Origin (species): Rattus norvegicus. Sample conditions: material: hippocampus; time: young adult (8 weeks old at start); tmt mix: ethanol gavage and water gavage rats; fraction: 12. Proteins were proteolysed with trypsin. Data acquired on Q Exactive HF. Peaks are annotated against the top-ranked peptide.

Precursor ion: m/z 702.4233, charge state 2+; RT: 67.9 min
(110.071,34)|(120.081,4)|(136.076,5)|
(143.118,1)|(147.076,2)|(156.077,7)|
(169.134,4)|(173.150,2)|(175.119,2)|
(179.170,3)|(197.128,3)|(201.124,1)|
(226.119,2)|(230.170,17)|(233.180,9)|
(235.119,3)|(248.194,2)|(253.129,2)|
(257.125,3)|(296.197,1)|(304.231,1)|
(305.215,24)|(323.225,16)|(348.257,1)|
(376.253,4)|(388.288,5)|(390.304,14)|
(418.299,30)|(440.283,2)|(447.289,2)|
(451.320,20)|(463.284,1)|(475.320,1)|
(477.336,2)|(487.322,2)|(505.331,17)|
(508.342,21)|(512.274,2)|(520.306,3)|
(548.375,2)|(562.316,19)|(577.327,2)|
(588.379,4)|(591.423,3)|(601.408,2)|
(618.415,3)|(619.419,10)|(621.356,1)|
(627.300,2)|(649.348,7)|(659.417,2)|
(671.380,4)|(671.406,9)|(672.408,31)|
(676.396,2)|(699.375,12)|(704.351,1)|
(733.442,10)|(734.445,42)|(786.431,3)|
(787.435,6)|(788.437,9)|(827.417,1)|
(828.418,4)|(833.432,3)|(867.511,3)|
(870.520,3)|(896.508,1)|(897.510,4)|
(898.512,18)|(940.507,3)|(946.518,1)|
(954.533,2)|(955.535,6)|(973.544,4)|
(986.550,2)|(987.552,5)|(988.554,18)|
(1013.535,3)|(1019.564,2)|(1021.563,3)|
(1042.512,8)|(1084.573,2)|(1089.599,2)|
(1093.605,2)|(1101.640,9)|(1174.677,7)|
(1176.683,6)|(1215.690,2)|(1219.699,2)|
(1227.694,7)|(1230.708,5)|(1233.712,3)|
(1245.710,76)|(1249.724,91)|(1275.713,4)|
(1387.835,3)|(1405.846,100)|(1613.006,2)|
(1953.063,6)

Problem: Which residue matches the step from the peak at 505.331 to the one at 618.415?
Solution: The residue mass of leucine or isoleucine (L/I) is 113.084, which matches the gap of 113.084.

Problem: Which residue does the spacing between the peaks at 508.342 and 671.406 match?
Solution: It works out to 163.064, which fits tyrosine (Y) (residue mass 163.063).

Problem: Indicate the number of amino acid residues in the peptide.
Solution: Residues: 7.

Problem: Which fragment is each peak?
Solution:
- 136.076: Imm-Y
- 305.215: intact tag
- 390.304: a1
- 418.299: b1
- 451.320: y1
- 477.336: a2
- 487.322: b2-H2O
- 505.331: b2
- 508.342: y2
- 618.415: b3
- 671.406: y3
- 733.442: b4
- 786.431: y4
- 896.508: b5
- 986.550: y6

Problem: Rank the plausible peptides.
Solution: (tmtpro)-LSLDYGK(tmtpro)
P(correct): 0.99

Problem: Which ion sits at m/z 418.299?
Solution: Peak m/z 418.299 -> b1: the first residue (L), charge 1+.

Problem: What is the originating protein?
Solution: Tubulin alpha-8 chain (Tuba8, Q6AY56), residues 157 to 163; the same sequence is also encoded elsewhere (other genes: 1).

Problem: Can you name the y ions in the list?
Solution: y1, y2, y3, y4 and y6.